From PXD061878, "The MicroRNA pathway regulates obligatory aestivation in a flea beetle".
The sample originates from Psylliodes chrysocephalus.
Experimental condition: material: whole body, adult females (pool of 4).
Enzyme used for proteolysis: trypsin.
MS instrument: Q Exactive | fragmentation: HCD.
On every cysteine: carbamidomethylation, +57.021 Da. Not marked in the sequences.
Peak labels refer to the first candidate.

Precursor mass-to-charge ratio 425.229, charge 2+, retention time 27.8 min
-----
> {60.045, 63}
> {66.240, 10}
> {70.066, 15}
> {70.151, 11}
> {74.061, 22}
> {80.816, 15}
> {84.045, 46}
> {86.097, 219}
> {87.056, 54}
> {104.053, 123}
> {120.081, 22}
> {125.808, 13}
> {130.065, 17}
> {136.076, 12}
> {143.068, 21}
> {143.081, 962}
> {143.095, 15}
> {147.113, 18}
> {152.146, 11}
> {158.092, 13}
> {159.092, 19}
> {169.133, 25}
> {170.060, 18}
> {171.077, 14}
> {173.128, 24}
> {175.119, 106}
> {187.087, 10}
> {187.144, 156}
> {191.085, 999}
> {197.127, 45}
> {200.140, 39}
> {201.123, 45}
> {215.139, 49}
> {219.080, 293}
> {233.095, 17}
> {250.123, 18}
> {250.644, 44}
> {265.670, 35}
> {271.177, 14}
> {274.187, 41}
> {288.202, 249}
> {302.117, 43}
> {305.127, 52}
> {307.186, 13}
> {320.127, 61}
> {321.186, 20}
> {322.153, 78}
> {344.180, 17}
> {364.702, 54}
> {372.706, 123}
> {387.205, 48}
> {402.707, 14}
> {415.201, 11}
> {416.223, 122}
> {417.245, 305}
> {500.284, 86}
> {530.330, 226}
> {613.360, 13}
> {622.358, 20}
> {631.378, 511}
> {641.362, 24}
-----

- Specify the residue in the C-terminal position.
  Arginine, i.e. R.

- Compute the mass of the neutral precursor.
  Neutral mass: 848.443 Da; formula: (m/z − 1.00728) × 2.

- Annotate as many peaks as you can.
  175.119 y1, 288.202 y2, 417.245 y3, 530.330 y4, 265.670 y4²⁺, 631.378 y5, 219.080 b2, 320.127 b3, 158.092 y1-NH3, 271.177 y2-NH3, 307.186 y5-H2O²⁺, 372.706 y6-H2O²⁺, 302.117 b3-H2O, 415.201 b4-H2O, 60.045 a1, 191.085 a2, 416.223 parent-H2O²⁺, 187.144 int. TI-CO, 197.127 int. TI-H2O, 215.139 int. TI, 233.095 int. MT, 344.180 int. TIE, 74.061 Imm-T, 84.045 Imm-E-H2O, 86.097 Imm-L/I, 104.053 Imm-M

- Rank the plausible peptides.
  SMTIEIR
Estimated confidence: 0.99

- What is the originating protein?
  Succinate dehydrogenase [ubiquinone] flavoprotein subunit, mitochondrial (PSYICH_LOCUS6849, A0A9P0CTY8), residues 344 to 350.

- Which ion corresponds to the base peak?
  Peak at m/z 191.085, assigned a2: the first 2 residues (SM), charge 1+, minus CO.

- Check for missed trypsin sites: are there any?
  Zero.

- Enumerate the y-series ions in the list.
  y1, y2, y3, y4 and y5.